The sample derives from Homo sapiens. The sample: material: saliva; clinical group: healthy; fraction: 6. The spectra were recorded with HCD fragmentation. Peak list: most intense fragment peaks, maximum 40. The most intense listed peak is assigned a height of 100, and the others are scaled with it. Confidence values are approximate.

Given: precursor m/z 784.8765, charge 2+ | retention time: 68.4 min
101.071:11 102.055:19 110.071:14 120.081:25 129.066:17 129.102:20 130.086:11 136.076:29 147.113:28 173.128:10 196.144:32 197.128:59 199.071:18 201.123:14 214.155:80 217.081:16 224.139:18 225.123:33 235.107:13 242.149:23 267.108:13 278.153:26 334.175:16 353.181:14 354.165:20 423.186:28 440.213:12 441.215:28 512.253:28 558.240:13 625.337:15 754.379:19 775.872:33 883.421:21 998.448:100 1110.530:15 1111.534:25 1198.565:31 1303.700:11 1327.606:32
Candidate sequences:
1. QIESLN(deam)EELAYMK: secure, 99%
PTMs: deamidation on N6
Monoisotopic mass: 1567.7440 Da
Error: -3.5 ppm
Intensity explained: 77%
Bonds covered: 11 of 12
Precursor neutral mass: 1567.738 Da
Order not fixed by the main ion series: Q1-I2
Ions assigned:
101.071 11 a1
102.055 19 immonium E
110.071 14 n/a
120.081 25 n/a
129.066 17 n/a
129.102 20 y1-H2O
130.086 11 y1-NH3
136.076 29 immonium Y
147.113 28 y1
173.128 10 internal SL-CO
196.144 32 n/a
197.128 59 n/a
199.071 18 internal ES-H2O
201.123 14 internal SL
214.155 80 a2
217.081 16 internal ES
224.139 18 b2-H2O
225.123 33 b2-NH3
235.107 13 internal AY
242.149 23 b2
267.108 13 n/a
278.153 26 y2
334.175 16 n/a
353.181 14 b3-H2O
354.165 20 b3-NH3
423.186 28 n/a
440.213 12 b4-H2O
441.215 28 y3
512.253 28 y4
558.240 13 n/a
625.337 15 y5
754.379 19 y6
775.872 33 precursor-H2O++
883.421 21 y7
998.448 100 y8
1110.530 15 b10-H2O
1111.534 25 y9
1198.565 31 y10
1303.700 11 n/a
1327.606 32 y11